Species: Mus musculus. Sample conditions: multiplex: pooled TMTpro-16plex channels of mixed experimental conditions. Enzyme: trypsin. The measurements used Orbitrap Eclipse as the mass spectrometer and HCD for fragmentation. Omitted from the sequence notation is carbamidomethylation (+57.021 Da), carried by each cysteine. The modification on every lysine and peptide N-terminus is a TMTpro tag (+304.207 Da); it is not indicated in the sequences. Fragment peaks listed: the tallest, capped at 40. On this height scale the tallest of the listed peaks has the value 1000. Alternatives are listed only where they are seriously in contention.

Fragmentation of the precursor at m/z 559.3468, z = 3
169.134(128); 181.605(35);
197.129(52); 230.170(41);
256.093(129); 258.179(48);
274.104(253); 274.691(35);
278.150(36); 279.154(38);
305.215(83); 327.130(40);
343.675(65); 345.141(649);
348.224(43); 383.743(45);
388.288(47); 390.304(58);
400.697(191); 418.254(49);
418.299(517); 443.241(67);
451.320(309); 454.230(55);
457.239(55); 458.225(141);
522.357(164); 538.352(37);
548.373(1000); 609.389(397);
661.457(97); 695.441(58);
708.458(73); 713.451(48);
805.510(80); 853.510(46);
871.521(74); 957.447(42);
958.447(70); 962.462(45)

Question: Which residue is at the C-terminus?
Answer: K = lysine.

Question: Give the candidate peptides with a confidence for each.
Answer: LPPTASPVSAK
Confidence: almost certain

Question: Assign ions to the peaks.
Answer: {"y1 +K": 451.320, "y2 +A": 522.357, "y3 +S": 609.389, "y4 +V": 708.458, "y5 +P": 805.510, "b1 +L": 418.299, "b4 +PPT": 713.451, "b6 +AS": 871.521, "b4-H2O": 695.441, "b6-H2O": 853.510, "a1": 390.304, "int PPTAS": 454.230, "intact tag": 305.215}

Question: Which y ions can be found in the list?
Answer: y1, y2, y3, y4 and y5.

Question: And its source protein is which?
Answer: Protein deacetylase HDAC6 (Hdac6, Q9Z2V5), residues 854 to 864.

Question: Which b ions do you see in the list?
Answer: b1, b4 and b6.